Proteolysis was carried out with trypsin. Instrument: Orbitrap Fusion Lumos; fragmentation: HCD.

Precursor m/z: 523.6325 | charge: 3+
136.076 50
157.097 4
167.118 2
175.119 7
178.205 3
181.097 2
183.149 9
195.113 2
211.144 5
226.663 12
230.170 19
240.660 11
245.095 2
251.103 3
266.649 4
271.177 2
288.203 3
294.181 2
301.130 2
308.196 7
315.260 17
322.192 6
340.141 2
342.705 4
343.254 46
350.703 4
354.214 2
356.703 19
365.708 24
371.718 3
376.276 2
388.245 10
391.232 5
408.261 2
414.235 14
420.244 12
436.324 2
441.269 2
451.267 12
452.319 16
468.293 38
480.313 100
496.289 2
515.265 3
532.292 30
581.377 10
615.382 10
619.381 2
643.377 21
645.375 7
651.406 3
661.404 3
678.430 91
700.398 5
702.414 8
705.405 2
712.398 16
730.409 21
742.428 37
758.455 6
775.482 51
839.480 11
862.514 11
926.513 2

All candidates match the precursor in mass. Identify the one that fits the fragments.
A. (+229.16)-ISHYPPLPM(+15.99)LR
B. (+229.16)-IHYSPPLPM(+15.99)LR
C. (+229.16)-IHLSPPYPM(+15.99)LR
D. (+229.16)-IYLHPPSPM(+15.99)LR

Candidate B.

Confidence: near certain
What each peak is:
480.313,b2+
678.430,y6-CH4SO+
775.482,y7-CH4SO+
136.076,Y immonium
343.254,b1+
468.293,y4-CH4SO+
742.428,y6+
532.292,y4+
365.708,b4++
730.409,b4+
643.377,b3+
230.170,tag ion
356.703,b4-H2O++
315.260,a1+
712.398,b4-H2O+
452.319,a2+
414.235,b5++
420.244,y7++
862.514,y8-CH4SO+
240.660,b2++
839.480,y7+
581.377,y5-CH4SO+
615.382,a3+
388.245,y7-CH4SO++
183.149,int. PL-CO
702.414,a4+
645.375,y5+
308.196,int. PPL
175.119,y1+
322.192,b3++
211.144,int. PL
266.649,y4++
515.265,y4-NH3+
371.718,y6++
251.103,int. YS
288.203,y2+
301.130,int. HY
167.118,int. PP-CO
195.113,int. PP
245.095,int. PM(+15.99)
926.513,y8+
271.177,y2-NH3+